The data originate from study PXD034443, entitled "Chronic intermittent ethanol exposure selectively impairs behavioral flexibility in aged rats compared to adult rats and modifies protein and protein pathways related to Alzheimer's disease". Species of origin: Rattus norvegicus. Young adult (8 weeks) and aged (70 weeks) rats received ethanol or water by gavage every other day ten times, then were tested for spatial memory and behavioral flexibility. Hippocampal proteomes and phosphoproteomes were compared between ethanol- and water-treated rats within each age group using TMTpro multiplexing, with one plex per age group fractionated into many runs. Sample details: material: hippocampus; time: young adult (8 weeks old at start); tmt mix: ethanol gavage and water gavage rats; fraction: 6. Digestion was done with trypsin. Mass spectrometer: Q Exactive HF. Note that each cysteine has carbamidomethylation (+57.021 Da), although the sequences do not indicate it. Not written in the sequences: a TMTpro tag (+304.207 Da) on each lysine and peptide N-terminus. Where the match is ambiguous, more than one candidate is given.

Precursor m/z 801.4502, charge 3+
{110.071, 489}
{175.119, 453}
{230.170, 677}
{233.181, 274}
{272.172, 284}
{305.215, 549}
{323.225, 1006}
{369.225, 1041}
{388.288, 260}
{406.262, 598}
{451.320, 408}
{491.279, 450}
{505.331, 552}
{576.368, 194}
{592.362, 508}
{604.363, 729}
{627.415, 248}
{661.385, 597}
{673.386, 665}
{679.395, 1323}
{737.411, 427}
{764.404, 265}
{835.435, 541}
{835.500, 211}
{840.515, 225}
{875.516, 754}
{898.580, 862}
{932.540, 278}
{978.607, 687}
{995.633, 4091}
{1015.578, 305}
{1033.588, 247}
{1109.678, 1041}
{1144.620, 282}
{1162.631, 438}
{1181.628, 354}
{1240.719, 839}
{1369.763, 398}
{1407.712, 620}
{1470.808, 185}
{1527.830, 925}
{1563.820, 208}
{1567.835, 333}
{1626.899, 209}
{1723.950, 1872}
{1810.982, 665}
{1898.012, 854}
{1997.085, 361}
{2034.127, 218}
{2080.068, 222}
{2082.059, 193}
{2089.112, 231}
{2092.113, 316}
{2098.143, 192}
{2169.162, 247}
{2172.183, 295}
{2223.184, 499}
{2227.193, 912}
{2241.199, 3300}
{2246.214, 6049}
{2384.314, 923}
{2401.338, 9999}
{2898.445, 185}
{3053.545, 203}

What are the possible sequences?
TVSSPVGTEMNPPKPPR
Confidence in the match: very strong, 99%

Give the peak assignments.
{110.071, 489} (unknown)
{175.119, 453} (y1)
{230.170, 677} (unknown)
{233.181, 274} (unknown)
{272.172, 284} (y2)
{305.215, 549} (whole tag)
{323.225, 1006} (unknown)
{369.225, 1041} (y3)
{388.288, 260} (unknown)
{406.262, 598} (b1)
{451.320, 408} (unknown)
{491.279, 450} (unknown)
{505.331, 552} (b2)
{576.368, 194} (unknown)
{592.362, 508} (b3)
{604.363, 729} (unknown)
{627.415, 248} (int(PPK))
{661.385, 597} (b4-H2O)
{673.386, 665} (unknown)
{679.395, 1323} (b4)
{737.411, 427} (unknown)
{764.404, 265} (unknown)
{835.435, 541} (unknown)
{835.500, 211} (unknown)
{840.515, 225} (unknown)
{875.516, 754} (b6)
{898.580, 862} (y5)
{932.540, 278} (b7)
{978.607, 687} (y6-NH3)
{995.633, 4091} (y6)
{1015.578, 305} (b8-H2O)
{1033.588, 247} (b8)
{1109.678, 1041} (y7)
{1144.620, 282} (b9-H2O)
{1162.631, 438} (b9)
{1181.628, 354} (unknown)
{1240.719, 839} (y8)
{1369.763, 398} (y9)
{1407.712, 620} (b11)
{1470.808, 185} (y10)
{1527.830, 925} (y11)
{1563.820, 208} (unknown)
{1567.835, 333} (unknown)
{1626.899, 209} (y12)
{1723.950, 1872} (y13)
{1810.982, 665} (y14)
{1898.012, 854} (y15)
{1997.085, 361} (y16)
{2034.127, 218} (b14)
{2080.068, 222} (unknown)
{2082.059, 193} (unknown)
{2089.112, 231} (unknown)
{2092.113, 316} (unknown)
{2098.143, 192} (unknown)
{2169.162, 247} (unknown)
{2172.183, 295} (unknown)
{2223.184, 499} (unknown)
{2227.193, 912} (unknown)
{2241.199, 3300} (unknown)
{2246.214, 6049} (unknown)
{2384.314, 923} (unknown)
{2401.338, 9999} (unknown)
{2898.445, 185} (unknown)
{3053.545, 203} (unknown)

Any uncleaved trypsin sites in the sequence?
No.

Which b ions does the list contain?
b1, b2, b3, b4, b6, b7, b8, b9, b11 and b14.